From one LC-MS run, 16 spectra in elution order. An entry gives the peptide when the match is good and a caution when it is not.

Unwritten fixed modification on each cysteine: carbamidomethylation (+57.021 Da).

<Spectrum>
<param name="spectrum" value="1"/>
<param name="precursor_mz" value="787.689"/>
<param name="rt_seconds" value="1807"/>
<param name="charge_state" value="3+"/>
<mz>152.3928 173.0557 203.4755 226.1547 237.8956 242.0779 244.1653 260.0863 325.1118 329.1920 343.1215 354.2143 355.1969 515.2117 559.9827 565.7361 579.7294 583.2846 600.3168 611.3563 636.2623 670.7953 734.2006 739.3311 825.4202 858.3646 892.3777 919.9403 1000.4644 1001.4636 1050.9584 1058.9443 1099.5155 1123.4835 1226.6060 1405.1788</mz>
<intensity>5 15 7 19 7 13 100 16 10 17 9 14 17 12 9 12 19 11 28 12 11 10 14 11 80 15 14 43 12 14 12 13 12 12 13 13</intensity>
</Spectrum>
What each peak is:
y2 +PK 244.1653
y8 1001.4636
y16(2+) 919.9403
b2 +DG 173.0557
b3 +S 260.0863
b10(2+) 515.2117
b11(2+) +E 579.7294
b12(2+) +L 636.2623
y2-18 226.1547
y3-18 354.2143
y3-17 355.1969
b3-18 242.0779
b4-18 343.1215
b13-18(2+) 670.7953
Peptide call: DGSTCSAGRHELSNQNCLQPK via the M+2 peak
Estimated confidence: 0.75
Alternative assignments: DGSTCSAGRHELSNQN(deam)CLQPK via the M+1 peak 0.05; DGSTCSAGRHELSN(deam)QNCLQPK via the M+1 peak 0.05; something unlisted 0.15
Measured neutral mass: 2360.045 Da (M+2 peak)

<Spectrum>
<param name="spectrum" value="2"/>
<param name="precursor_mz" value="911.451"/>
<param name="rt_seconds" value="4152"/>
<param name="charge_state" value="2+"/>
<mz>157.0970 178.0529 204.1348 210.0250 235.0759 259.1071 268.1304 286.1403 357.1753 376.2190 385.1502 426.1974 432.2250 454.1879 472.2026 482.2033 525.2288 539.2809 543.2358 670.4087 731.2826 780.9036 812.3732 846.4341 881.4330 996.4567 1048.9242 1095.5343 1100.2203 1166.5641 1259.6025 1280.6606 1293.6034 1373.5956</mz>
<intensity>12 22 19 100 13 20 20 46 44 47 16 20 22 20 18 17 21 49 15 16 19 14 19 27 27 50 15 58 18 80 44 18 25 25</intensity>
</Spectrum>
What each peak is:
y2 +GK 204.1348
y4 +TA 376.2190
y5 +Y 539.2809
y9 881.4330
y10 +D 996.4567
y11 +V 1095.5343
y12 +A 1166.5641
b1 +(fo)-K 157.0970
b2 +E 286.1403
b3 +A 357.1753
b4 +D 472.2026
b5 +A 543.2358
b2-18 268.1304
b4-18 454.1879
b5-18 525.2288
Peptide call: (fo)-KEADAIAVDGGEVYTAGK
Estimated confidence: 0.45
Alternative assignments: K(fo)EADAIAVDGGEVYTAGK 0.40
Measured neutral mass: 1820.887 Da

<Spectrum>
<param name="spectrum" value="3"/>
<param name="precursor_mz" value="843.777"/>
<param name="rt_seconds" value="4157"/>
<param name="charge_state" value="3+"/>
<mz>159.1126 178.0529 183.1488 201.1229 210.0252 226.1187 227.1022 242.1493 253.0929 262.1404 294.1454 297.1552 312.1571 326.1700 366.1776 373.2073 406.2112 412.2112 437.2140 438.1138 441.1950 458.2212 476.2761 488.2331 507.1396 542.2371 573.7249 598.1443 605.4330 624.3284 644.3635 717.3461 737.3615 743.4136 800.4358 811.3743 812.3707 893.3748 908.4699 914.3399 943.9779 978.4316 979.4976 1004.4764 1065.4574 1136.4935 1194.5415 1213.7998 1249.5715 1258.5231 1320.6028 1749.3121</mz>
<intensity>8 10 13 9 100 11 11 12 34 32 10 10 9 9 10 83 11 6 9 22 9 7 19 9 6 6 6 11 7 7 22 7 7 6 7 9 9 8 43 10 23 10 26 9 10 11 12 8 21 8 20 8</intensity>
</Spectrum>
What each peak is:
y2 +DK 262.1404
y4 +TI 476.2761
y16(2+) 908.4699
y17(2+) +A 943.9779
y18(2+) +A 979.4976
b4 458.2212
y13-17(2+) 737.3615
b3-18 312.1571
b4-17 441.1950
b6-18 624.3284
PID internal 326.1700
Peptide call: ESLQLAAPIDDTDQEGKKITIDK via the M+1 peak
Estimated confidence: 0.90
Calculated monoisotopic mass: 2527.3017 Da
Measured neutral mass: 2528.309 Da (M+1 peak)

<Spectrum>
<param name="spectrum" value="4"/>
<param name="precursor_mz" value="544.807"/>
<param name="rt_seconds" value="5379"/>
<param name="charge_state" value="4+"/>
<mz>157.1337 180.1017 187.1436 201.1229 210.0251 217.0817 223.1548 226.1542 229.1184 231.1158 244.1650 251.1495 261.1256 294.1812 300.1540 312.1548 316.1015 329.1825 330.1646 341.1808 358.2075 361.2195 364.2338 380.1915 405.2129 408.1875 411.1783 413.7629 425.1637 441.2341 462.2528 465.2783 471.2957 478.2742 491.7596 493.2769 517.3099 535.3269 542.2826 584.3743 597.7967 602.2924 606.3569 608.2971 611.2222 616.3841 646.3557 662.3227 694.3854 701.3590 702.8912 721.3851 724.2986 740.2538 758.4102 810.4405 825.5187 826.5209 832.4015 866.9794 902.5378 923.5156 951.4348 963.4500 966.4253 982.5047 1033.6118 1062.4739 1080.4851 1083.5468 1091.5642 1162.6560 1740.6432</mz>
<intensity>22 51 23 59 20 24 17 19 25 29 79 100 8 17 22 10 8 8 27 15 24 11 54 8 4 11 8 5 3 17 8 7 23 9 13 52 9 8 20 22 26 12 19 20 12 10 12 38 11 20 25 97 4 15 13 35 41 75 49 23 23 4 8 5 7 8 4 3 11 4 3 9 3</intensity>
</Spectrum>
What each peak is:
y2 +FK 294.1812
y4 +LQ 535.3269
y8 1033.6118
y8(2+) 517.3099
y9 +E 1162.6560
y10(2+) +E 646.3557
y11(2+) +L 702.8912
y13(2+) +SQ 810.4405
y14(2+) +L 866.9794
y15(2+) +L 923.5156
b3 +ITD 330.1646
y3-17 405.2129
y11-17(2+) 694.3854
y12-17(2+) 758.4102
b3-18 312.1548
a2 187.1436
Peptide call: ITDLLSQLEEKNKQLQFK via the M+1 peak
Estimated confidence: 0.98
Calculated monoisotopic mass: 2174.1947 Da
Measured neutral mass: 2175.199 Da (M+1 peak)

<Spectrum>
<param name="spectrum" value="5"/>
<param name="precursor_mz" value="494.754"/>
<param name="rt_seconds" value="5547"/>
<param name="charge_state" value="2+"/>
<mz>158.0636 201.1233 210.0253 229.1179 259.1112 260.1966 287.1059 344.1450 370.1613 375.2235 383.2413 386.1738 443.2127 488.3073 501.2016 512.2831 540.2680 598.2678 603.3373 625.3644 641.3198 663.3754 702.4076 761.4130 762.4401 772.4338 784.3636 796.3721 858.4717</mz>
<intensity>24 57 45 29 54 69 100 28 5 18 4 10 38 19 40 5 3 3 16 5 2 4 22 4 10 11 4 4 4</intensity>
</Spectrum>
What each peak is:
y2 +IK 260.1966
y3 +D 375.2235
y4 +I 488.3073
y5 +D 603.3373
y6 +V 702.4076
b1 +(+26)-M 158.0636
b2 +E 287.1059
b3 +V 386.1738
b4 +D 501.2016
a2 259.1112
EV-28 internal 201.1233
EV internal 229.1179
EVD internal 344.1450
VDID internal 443.2127
Peptide call: (+26)-MEVDIDIK
Estimated confidence: 0.90
Calculated monoisotopic mass: 987.4947 Da
Measured neutral mass: 987.493 Da

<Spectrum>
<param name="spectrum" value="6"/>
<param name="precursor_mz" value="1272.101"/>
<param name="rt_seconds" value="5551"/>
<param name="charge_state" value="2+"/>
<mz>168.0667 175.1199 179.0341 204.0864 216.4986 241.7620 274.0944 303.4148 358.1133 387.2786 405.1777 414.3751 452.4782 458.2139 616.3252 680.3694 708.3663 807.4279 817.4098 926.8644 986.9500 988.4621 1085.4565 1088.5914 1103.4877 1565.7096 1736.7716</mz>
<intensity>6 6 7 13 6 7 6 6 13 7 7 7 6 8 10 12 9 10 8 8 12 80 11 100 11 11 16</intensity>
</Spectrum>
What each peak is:
y1 +R 175.1199
y5 616.3252
y7 +SN 817.4098
y9 +GN 988.4621
y10 +N(deam) 1103.4877
y16 1736.7716
y18(2+) +HV 986.9500
b7 708.3663
b8 +V 807.4279
a7 680.3694
Peptide call: ISGAEIHVGDSLFNN(deam)GNSNPLCAR
Estimated confidence: 0.90
Calculated monoisotopic mass: 2542.1870 Da
Measured neutral mass: 2542.187 Da

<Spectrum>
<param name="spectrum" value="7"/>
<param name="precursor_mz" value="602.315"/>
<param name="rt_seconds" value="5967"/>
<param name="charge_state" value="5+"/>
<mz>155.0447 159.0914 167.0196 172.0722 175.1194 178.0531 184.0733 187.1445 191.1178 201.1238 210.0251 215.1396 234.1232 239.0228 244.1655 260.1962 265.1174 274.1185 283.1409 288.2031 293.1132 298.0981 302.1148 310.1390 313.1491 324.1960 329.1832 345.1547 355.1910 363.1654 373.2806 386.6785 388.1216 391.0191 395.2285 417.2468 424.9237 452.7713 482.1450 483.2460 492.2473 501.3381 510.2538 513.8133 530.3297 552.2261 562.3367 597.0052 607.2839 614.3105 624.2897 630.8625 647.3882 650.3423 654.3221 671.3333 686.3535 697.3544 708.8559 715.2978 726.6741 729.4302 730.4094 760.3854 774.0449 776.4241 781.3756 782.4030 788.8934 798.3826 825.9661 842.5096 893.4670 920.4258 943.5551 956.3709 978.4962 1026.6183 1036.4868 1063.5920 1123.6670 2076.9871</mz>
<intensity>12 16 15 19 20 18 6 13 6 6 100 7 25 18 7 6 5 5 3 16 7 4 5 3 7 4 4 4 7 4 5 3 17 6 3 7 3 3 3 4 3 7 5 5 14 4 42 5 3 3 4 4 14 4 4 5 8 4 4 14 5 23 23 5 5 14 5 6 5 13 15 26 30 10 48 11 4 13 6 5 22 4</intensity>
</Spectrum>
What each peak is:
y2 +LK 260.1962
y3 +L 373.2806
y3(2+) 187.1445
y4 +Q 501.3381
y9 1026.6183
y9(2+) 513.8133
y10 +P 1123.6670
y10(2+) 562.3367
y11(2+) +H 630.8625
y14(2+) +SGF 776.4241
y15(2+) +V 825.9661
b2 +GN 172.0722
b2-17 155.0447
b3-17 302.1148
PPD internal 310.1390
NTL internal 329.1832
PPDIS internal 510.2538
Peptide call: GNFGDKNTLICHVSGFHPPDISIQLLK
Estimated confidence: 0.90
Calculated monoisotopic mass: 3006.5386 Da
Measured neutral mass: 3006.539 Da
Termini: one end was not made by the enzyme

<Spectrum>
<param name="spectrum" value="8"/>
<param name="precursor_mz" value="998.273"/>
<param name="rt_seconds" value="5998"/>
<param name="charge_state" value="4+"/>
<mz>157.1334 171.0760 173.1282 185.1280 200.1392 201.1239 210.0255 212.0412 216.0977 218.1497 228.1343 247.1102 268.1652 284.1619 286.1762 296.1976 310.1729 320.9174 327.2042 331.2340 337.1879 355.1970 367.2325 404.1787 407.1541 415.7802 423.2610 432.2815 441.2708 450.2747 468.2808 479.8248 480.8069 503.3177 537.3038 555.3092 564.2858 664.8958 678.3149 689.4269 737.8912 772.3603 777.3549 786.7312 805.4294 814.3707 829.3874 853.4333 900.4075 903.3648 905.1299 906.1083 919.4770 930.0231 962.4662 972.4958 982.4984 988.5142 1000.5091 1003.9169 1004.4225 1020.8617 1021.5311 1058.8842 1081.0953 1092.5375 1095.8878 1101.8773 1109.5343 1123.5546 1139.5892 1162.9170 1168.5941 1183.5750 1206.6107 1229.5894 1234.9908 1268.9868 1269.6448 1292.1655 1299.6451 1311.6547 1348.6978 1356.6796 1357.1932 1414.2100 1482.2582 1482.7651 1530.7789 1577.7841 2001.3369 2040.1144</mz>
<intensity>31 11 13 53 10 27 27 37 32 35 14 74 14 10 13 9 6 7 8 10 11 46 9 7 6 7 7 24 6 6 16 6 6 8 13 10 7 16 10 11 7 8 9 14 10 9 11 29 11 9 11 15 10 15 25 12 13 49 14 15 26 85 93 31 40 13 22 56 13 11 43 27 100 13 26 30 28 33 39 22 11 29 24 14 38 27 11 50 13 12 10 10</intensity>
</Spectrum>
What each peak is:
y2 +AK 218.1497
y3 +I 331.2340
y4 +T 432.2815
y5 +A 503.3177
y7 +SV 689.4269
y13(2+) 664.8958
y18(2+) 930.0231
y26(2+) 1357.1932
y26(3+) 905.1299
y28(2+) +HI 1482.2582
y28(3+) 988.5142
y29(2+) +P 1530.7789
y29(3+) 1020.8617
y30(3+) +N 1058.8842
y31(3+) +E 1101.8773
y32(3+) +L 1139.5892
y33(3+) +S 1168.5941
y36(3+) +TSL 1268.9868
b2 +LA 185.1280
b3 +T 286.1762
b15 1577.7841
b21(2+) 1109.5343
b33(3+) 1162.9170
y2-18 200.1392
y2-17 201.1239
y26-17(2+) 1348.6978
b3-18 268.1652
b4-18 355.1970
b5-18 468.2808
b6-18 555.3092
a2 157.1334
NT internal 216.0977
LN internal 228.1343
y28(2+) iso1 1482.7651
Peptide call: LATSLSLENPHIEGN(deam)HDSTISLNTDRLEAAVSVATIAK via the M+1 peak
Estimated confidence: 0.40
Alternative assignments: LATSLSLENPHIEGNHDSTISLNTDRLEAAVSVATIAK via the M+2 peak 0.30; LATSLSLEN(deam)PHIEGNHDSTISLNTDRLEAAVSVATIAK via the M+1 peak 0.15
Measured neutral mass: 3989.063 Da (M+1 peak)

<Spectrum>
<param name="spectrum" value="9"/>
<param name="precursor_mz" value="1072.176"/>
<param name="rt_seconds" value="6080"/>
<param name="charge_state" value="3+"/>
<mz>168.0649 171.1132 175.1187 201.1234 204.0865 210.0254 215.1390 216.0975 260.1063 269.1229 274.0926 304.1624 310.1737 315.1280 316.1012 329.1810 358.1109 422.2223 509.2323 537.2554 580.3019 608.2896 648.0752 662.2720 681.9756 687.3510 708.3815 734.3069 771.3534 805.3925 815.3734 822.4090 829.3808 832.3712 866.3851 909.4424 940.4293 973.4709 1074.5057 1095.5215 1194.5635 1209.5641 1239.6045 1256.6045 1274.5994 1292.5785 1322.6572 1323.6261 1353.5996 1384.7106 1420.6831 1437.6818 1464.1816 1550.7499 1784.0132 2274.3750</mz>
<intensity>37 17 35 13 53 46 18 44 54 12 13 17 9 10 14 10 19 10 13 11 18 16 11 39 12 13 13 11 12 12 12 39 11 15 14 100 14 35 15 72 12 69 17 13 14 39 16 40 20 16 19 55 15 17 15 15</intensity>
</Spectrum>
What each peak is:
y1 +R 175.1187
y2 +E 304.1624
y4 +YL 580.3019
y6 +NQ 822.4090
y7 +S 909.4424
y8 +W 1095.5215
y9 +N 1209.5641
y10 +L 1322.6572
y11 +D 1437.6818
y12 +I 1550.7499
y24(2+) 1420.6831
y25(2+) +S 1464.1816
b9 973.4709
b12 +FGD 1292.5785
b16(2+) 832.3712
y6-17 805.3925
b3-18 269.1229
SQ internal 216.0975
SQL internal 329.1810
Peptide call: ASQSSQLDRFGDAN(deam)NAIDLNWSNQYLER via the M+1 peak
Estimated confidence: 0.50
Alternative assignments: ASQSSQLDRFGDANN(deam)AIDLNWSNQYLER via the M+1 peak 0.35; something unlisted 0.15
Measured neutral mass: 3213.506 Da (M+1 peak)

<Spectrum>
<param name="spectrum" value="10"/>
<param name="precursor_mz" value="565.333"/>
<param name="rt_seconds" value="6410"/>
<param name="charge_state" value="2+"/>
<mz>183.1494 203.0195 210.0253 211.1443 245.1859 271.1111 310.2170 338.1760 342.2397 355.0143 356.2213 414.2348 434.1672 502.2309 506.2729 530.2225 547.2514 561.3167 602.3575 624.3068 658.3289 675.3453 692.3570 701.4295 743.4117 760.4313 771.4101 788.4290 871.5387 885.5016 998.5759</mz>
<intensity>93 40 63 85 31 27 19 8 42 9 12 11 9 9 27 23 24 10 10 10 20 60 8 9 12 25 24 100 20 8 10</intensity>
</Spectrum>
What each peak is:
y2 +LI 245.1859
y3 +P 342.2397
b4 414.2348
b6 +FN 675.3453
b6(2+) 338.1760
b7 +L 788.4290
b9 +PL 998.5759
b7-17 771.4101
a7 760.4313
GDFN internal 434.1672
Peptide call: LKGDFNLPLI
Estimated confidence: 0.99
Calculated monoisotopic mass: 1128.6543 Da
Measured neutral mass: 1128.651 Da
Termini: one end was not made by the enzyme

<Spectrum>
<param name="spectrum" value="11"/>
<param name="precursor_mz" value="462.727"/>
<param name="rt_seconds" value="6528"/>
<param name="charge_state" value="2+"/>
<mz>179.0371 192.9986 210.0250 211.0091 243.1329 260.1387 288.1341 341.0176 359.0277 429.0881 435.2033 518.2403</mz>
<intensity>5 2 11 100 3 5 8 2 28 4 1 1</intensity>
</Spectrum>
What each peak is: no ion series assigned
Peptide call: no confident match
Measured neutral mass: 923.439 Da

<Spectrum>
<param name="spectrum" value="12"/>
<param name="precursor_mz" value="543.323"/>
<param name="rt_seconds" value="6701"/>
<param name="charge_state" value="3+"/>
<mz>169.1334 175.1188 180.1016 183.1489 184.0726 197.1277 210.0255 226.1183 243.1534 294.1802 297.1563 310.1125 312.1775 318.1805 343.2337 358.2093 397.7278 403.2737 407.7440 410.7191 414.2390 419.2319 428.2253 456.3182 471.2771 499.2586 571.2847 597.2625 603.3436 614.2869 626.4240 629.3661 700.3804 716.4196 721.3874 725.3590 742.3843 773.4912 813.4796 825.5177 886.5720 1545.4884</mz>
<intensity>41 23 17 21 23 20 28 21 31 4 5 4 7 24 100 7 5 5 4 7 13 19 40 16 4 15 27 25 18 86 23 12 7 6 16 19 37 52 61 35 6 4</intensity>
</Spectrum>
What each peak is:
y3 +PVK 343.2337
y4 +L 456.3182
y6 +GL 626.4240
y7 +F 773.4912
y8 +I 886.5720
b3 +(carb)-RLD 428.2253
b4 +A 499.2586
b5 +D 614.2869
b6 +K 742.3843
b5-17 597.2625
b6-17 725.3590
b7-18(2+) 419.2319
PV-28 internal 169.1334
PV internal 197.1277
IFG internal 318.1805
Peptide call: (carb)-RLDADKIFGLLPVK
Estimated confidence: 0.85
Alternative assignments: something unlisted 0.15
Calculated monoisotopic mass: 1626.9457 Da
Measured neutral mass: 1626.947 Da

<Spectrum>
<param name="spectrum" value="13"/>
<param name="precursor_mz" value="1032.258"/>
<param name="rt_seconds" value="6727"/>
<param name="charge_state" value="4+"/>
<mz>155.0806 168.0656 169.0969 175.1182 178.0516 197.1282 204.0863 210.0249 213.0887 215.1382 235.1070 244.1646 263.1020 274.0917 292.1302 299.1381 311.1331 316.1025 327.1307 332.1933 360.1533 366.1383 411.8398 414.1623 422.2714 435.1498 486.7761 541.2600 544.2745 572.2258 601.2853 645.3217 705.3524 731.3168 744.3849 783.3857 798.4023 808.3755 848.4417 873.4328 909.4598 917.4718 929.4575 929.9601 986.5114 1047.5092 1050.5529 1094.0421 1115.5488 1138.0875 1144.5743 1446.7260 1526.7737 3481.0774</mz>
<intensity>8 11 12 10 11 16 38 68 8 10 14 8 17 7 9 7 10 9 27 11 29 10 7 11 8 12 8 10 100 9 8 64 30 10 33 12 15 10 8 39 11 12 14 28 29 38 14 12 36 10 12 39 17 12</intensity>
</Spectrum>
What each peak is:
y3 +NAK 332.1933
y5 +PD 544.2745
y6 +T 645.3217
y7 +V 744.3849
y8 +E 873.4328
y9 +I 986.5114
y10 +E 1115.5488
y15 1526.7737
b9 1050.5529
b12(2+) +PFD 705.3524
b14(2+) +VS 798.4023
b16(2+) +VY 929.4575
b19(2+) +ITN(deam) 1094.0421
b29(3+) 1047.5092
PG internal 155.0806
PA internal 169.0969
IT-18 internal 197.1282
N(deam)P internal 213.0887
IT internal 215.1382
FD-28 internal 235.1070
FD internal 263.1020
NSP internal 299.1381
PDN internal 327.1307
PFD internal 360.1533
PDNS internal 414.1623
PASGVE internal 541.2600
b16(2+) iso1 929.9601
Peptide call: TPKYFKPGMPFDVSVYITN(deam)PDNSPASGVEIEVTPDNAK
Estimated confidence: 0.60
Alternative assignments: TPKYFKPGMPFDVSVYITNPDNSPASGVEIEVTPDNAK via the M+1 peak 0.20; something unlisted 0.20
Measured neutral mass: 4125.003 Da

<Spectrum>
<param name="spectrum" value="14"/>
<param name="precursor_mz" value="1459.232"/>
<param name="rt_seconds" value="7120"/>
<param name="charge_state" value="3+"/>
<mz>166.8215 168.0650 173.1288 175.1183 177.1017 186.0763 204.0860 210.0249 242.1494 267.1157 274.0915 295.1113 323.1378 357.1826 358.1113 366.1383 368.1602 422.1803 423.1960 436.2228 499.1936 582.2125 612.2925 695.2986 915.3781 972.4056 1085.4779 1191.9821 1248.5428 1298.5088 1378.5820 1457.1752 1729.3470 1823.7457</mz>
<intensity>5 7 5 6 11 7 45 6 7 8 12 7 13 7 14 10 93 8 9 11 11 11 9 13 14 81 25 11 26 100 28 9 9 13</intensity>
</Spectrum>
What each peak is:
y1 +R 175.1183
y3 +SC 422.1803
y4 +C 582.2125
y5 +L 695.2986
y7 +GY 915.3781
y8 +G 972.4056
y9 +I 1085.4779
y10 +Y 1248.5428
y19(2+) 1191.9821
b3 +GFY 368.1602
b4 +M 499.1936
b5 +L 612.2925
a2 177.1017
LQ internal 242.1494
YM-28 internal 267.1157
YM internal 295.1113
Peptide call: GFYMLQDFDECEEDPDNGCTQFCH(ox)NYIGGYLCSCR via the M+2 peak
Estimated confidence: 0.75
Alternative assignments: GFYMLQDFDECEEDP(ox)DNGCTQFCHNYIGGYLCSCR via the M+2 peak 0.10; something unlisted 0.15
Measured neutral mass: 4374.674 Da (M+2 peak)

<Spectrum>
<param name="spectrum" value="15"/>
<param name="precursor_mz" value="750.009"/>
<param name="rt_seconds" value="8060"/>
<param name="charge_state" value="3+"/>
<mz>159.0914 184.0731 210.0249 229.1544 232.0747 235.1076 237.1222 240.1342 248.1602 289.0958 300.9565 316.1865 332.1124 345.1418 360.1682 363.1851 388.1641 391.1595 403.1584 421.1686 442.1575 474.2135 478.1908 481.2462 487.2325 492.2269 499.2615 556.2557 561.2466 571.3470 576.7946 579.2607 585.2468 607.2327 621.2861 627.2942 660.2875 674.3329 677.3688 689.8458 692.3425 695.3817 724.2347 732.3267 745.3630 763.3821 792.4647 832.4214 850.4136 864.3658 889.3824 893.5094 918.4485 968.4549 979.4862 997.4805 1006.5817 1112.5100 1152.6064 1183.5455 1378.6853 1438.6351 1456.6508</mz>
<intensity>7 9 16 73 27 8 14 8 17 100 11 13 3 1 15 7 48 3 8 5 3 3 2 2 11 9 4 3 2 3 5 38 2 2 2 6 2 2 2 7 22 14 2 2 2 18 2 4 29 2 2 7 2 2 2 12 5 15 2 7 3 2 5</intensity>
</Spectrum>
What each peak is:
y2 +TK 248.1602
y3 +D 363.1851
y4 +E 492.2269
y5 +S 579.2607
y6 +I 692.3425
y7 +A 763.3821
y8 +S 850.4136
y9 +F 997.4805
y10 +D 1112.5100
y11 +A 1183.5455
y14 +GDT 1456.6508
b2 +(carb)-GM 232.0747
b3 +G 289.0958
b4 +V 388.1641
b5 +V 487.2325
y4-18 474.2135
y5-18 561.2466
y6-18 674.3329
y14-18 1438.6351
b6-18 556.2557
b7-18 627.2942
a4 360.1682
FS internal 235.1076
GDTA internal 345.1418
AFGD internal 391.1595
FGDT internal 421.1686
Peptide call: (carb)-GMGVVSAFGDTADFSAISEDTK
Estimated confidence: 0.90
Calculated monoisotopic mass: 2247.0001 Da
Measured neutral mass: 2247.005 Da

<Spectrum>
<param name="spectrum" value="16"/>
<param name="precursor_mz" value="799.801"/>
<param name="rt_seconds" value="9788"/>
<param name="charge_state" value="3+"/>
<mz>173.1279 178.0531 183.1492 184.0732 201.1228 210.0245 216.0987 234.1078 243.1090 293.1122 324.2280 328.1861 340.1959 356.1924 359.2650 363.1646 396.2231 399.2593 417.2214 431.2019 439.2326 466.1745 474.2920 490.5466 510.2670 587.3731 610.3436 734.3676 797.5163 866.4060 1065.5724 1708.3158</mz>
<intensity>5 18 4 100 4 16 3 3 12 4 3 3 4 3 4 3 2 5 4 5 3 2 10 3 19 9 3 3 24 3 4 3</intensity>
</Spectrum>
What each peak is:
y3 +LVK 359.2650
y4 +N(deam) 474.2920
y5 +I 587.3731
y7 +PI 797.5163
y7(2+) 399.2593
b2 +SL 201.1228
b10-17 1065.5724
a2 173.1279
LLP internal 324.2280
VVE internal 328.1861
Peptide call: SLIDNLVVVEYELLPIIN(deam)LVK
Estimated confidence: 0.85
Alternative assignments: something unlisted 0.15
Calculated monoisotopic mass: 2396.3818 Da
Measured neutral mass: 2396.381 Da

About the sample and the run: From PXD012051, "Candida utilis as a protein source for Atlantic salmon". The material is from Salmo salar. Sample conditions: material: blood plasma. For digestion, trypsin was used. MS instrument: Q Exactive.